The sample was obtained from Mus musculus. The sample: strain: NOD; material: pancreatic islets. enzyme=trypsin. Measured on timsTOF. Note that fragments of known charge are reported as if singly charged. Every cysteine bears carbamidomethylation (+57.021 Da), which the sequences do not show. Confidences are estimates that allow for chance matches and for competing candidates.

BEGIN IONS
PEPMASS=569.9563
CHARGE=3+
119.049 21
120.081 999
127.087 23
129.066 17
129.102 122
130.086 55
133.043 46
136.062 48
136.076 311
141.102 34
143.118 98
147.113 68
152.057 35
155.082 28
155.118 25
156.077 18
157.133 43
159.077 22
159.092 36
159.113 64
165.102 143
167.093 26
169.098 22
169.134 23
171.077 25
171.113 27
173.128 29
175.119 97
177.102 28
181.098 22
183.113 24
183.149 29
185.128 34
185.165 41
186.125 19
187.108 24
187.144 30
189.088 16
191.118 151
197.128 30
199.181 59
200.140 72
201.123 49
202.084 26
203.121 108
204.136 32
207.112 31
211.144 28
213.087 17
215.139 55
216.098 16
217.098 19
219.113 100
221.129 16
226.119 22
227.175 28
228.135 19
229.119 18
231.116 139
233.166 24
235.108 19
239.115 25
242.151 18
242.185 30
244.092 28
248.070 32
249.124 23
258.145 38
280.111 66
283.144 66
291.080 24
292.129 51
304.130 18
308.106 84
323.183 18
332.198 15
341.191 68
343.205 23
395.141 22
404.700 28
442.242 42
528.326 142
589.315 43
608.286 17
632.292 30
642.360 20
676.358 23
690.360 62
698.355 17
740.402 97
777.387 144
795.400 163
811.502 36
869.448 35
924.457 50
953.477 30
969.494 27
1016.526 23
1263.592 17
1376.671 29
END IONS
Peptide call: AFILSCFEPDPQKR
ID confidence: firm, 99%
Mods: only the fixed ones | Theoretical neutral mass: 1706.8450 Da | Precursor mass error: +1.2 ppm | Intensity explained: 32% | Cleavages seen: 8 of 13 | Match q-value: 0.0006 | Source protein: Mitogen-activated protein kinase kinase kinase 15 (Map3k15, A2AQW0)
Peak annotations: 120.081 -> imm(F), 133.043 -> imm(C(cam)), 175.119 -> y1, 191.118 -> a2, 219.113 -> b2, 332.198 -> b3, 395.141 -> int SCF, 528.326 -> y4, 632.292 -> y10^2, 740.402 -> y6, 869.448 -> y7, 1016.526 -> y8, 1263.592 -> y10, 1376.671 -> y11